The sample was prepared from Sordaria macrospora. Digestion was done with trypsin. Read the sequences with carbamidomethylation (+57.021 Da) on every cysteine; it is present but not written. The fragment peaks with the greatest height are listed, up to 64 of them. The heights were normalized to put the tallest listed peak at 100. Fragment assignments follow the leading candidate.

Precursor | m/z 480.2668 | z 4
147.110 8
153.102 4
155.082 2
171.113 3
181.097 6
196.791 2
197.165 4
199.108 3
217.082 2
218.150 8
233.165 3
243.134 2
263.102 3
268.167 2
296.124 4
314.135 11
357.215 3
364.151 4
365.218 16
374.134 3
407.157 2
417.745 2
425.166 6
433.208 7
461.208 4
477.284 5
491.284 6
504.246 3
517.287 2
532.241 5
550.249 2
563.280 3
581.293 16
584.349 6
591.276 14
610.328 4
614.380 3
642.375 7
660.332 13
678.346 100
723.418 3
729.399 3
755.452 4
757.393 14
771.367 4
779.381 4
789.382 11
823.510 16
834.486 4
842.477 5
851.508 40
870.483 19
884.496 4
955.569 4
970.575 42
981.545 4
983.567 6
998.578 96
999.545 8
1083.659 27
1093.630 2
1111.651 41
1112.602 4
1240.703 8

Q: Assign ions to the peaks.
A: 678.346 -> y6, 998.578 -> b9, 1111.651 -> b10, 851.508 -> b8, 1083.659 -> a10, 365.218 -> y3, 581.293 -> y5, 823.510 -> a8, 660.332 -> y6-H2O, 314.135 -> internal PTD, 789.382 -> y7-H2O, 218.150 -> y2, 1240.703 -> b11, 147.110 -> y1, 491.284 -> b9-NH3 2+, 181.097 -> internal PT-H2O, 584.349 -> b5, 532.241 -> internal PTDFA, 610.328 -> y11-H2O 2+, 834.486 -> b8-NH3, 981.545 -> b9-NH3, 364.151 -> internal TDF, 296.124 -> internal PTD-H2O, 171.113 -> internal GL, 199.108 -> internal PT, 563.280 -> y5-H2O, 263.102 -> internal DF, 357.215 -> b3, 155.082 -> internal PG, 417.745 -> b8-NH3 2+, 243.134 -> internal LE, 217.082 -> internal TD, 268.167 -> internal PGL

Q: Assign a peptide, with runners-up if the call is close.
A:
- KLDARPGLFLEPTDFAK, 0.99

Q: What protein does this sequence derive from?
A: Pyruvate carboxylase (SMACR_05967, A0A8S8ZUM7), residues 943 to 959.

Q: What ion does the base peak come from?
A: It is y6 at m/z 678.346: the last 6 residues (PTDFAK), charge 1+.

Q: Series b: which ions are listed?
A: b3, b5, b8, b9, b10 and b11.

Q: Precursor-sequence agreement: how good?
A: The calculated m/z equals 480.2663; accordingly, the error equals +1.1 ppm.